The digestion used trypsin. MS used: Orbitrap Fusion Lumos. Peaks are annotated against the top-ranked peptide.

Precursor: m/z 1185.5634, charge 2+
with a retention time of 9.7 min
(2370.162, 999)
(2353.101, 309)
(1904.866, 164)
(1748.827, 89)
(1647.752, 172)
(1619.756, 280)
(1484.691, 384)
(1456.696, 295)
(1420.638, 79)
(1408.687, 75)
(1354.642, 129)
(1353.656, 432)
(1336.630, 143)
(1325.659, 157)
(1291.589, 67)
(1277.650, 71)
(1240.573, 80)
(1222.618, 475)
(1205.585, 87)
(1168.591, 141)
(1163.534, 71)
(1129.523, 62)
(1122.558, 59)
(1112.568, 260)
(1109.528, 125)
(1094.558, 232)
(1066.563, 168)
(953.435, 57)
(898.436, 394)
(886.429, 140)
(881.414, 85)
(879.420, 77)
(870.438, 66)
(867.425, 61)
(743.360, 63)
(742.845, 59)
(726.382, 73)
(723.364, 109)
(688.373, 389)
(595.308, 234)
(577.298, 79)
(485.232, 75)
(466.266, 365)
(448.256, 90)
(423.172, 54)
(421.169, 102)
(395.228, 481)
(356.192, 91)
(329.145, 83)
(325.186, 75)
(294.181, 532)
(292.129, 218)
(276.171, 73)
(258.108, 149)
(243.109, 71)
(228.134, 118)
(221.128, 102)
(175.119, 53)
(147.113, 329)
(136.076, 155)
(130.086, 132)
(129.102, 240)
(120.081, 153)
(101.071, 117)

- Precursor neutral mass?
  (m/z − 1.00728) × 2 = 2369.112 Da.

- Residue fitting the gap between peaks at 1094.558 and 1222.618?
  Measured gap 128.060 versus residue mass 128.059: a match to glutamine (Q).

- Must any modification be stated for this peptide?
  No reportable modification.

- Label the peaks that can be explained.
  147.113 -> y1, 294.181 -> y2, 395.228 -> y3, 466.266 -> y4, 595.308 -> y5, 723.364 -> y6, 886.429 -> y7, 228.134 -> b2, 356.192 -> b3, 485.232 -> b4, 898.436 -> b7, 1094.558 -> b9, 1222.618 -> b10, 1353.656 -> b11, 1484.691 -> b12, 742.845 -> b12++, 1647.752 -> b13, 1904.866 -> b15, 129.102 -> y1-H2O, 130.086 -> y1-NH3, 276.171 -> y2-H2O, 448.256 -> y4-H2O, 577.298 -> y5-H2O, 881.414 -> b7-NH3, 1205.585 -> b10-NH3, 1336.630 -> b11-NH3, 870.438 -> a7, 1066.563 -> a9, 1325.659 -> a11, 1456.696 -> a12, 1619.756 -> a13, 243.109 -> int(NQ), 258.108 -> int(QE), 292.129 -> int(YQ), 325.186 -> int(PVQ), 329.145 -> int(QEA), 421.169 -> int(YQE), 423.172 -> int(MYQ), 101.071 -> Imm-Q, 120.081 -> Imm-F, 136.076 -> Imm-Y

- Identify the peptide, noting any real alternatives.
  INQEEQRPVQMMYQEATFK (99%)

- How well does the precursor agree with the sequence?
  Taking 1185.5645 as the calculated m/z, the error equals -0.9 ppm.

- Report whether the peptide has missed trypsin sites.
  Missed sites: 0.

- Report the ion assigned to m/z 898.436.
  Identity of m/z 898.436: b7 - the first 7 residues (INQEEQR), charge 1+.

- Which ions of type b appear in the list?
  b2, b3, b4, b7, b9, b10, b11, b12, b13 and b15.